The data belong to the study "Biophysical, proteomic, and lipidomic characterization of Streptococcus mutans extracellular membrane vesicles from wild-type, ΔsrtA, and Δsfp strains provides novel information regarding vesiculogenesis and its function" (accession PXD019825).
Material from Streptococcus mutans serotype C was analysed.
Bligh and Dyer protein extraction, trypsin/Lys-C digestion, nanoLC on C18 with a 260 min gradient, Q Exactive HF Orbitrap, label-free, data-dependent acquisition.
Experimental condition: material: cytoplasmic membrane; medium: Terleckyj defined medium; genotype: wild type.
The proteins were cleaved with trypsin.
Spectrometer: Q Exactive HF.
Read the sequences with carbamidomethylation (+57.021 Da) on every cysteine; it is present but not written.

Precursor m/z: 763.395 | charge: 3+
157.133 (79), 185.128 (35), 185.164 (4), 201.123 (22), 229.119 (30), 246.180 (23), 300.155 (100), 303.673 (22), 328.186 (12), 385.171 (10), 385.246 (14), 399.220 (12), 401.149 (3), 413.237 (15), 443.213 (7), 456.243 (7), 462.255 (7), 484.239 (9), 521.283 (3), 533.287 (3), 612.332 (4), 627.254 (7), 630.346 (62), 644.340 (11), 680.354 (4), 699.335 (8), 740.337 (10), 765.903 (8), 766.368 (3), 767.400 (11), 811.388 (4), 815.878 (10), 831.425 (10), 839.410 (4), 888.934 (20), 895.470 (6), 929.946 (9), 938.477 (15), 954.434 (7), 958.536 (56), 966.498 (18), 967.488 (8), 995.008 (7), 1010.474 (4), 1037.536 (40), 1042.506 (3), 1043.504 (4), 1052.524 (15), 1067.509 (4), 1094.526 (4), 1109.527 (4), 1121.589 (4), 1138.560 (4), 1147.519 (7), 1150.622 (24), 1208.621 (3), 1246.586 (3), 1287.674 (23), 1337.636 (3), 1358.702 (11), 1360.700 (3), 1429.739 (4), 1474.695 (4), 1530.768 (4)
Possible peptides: {"AIDLVDMTAAHLAAQHPATDVK": "very strong"}
Intensity explained: 75%
Cleavages seen: 18 of 21
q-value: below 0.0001
Measured neutral mass: 2287.163 Da
Assignments:
157.133 79 a2+
185.128 35 b2+
185.164 4 unassigned
201.123 22 internal ID-CO
229.119 30 internal ID
246.180 23 y2+
300.155 100 b3+
303.673 22 unassigned
328.186 12 internal DLV
385.171 10 internal PATD
385.246 14 a4+
399.220 12 unassigned
401.149 3 unassigned
413.237 15 b4+
443.213 7 internal DLVD
456.243 7 unassigned
462.255 7 y4+
484.239 9 internal PATDV
521.283 3 unassigned
533.287 3 y5+
612.332 4 y6-H2O+
627.254 7 unassigned
630.346 62 y6+
644.340 11 y12++
680.354 4 unassigned
699.335 8 unassigned
740.337 10 unassigned
765.903 8 y15++
766.368 3 unassigned
767.400 11 y7+
811.388 4 unassigned
815.878 10 unassigned
831.425 10 y16++
839.410 4 unassigned
888.934 20 y17++
895.470 6 y8+
929.946 9 y18-NH3++
938.477 15 y18++
954.434 7 unassigned
958.536 56 unassigned
966.498 18 y9+
967.488 8 unassigned
995.008 7 y19++
1010.474 4 unassigned
1037.536 40 y10+
1042.506 3 unassigned
1043.504 4 y20-H2O++
1052.524 15 y20++
1067.509 4 unassigned
1094.526 4 unassigned
1109.527 4 unassigned
1121.589 4 unassigned
1138.560 4 b11+
1147.519 7 unassigned
1150.622 24 y11+
1208.621 3 unassigned
1246.586 3 unassigned
1287.674 23 y12+
1337.636 3 unassigned
1358.702 11 y13+
1360.700 3 unassigned
1429.739 4 y14+
1474.695 4 unassigned
1530.768 4 unassigned